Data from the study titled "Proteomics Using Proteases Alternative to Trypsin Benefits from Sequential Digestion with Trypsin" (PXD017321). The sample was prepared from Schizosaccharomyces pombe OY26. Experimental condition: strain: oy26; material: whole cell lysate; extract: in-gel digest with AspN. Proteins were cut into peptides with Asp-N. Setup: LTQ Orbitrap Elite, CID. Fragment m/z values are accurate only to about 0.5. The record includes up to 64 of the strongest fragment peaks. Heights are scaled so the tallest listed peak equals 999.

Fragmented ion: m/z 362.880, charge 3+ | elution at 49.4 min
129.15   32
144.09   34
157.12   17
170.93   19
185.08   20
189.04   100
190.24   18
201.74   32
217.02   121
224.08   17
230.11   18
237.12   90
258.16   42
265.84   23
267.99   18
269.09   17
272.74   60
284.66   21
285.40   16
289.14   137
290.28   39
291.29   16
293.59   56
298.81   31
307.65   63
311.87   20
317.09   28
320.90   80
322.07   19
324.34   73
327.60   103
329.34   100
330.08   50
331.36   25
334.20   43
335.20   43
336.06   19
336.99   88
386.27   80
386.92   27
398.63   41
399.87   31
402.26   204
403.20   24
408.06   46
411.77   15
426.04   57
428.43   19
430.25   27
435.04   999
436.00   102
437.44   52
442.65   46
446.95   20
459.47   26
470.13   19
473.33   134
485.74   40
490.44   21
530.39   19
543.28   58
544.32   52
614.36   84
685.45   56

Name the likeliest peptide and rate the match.
DSKVIAAINR (99%)

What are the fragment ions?
289.14 (y2) | 402.26 (y3) | 473.33 (y4) | 237.12 (y4(2+)) | 329.34 (y6(2+)) | 430.25 (b4) | 543.28 (b5) | 614.36 (b6) | 307.65 (b6(2+)) | 685.45 (b7) | 320.90 (y6-NH3(2+)) | 403.20 (y3 isotope)

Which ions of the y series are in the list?
y2, y3, y4 and y6.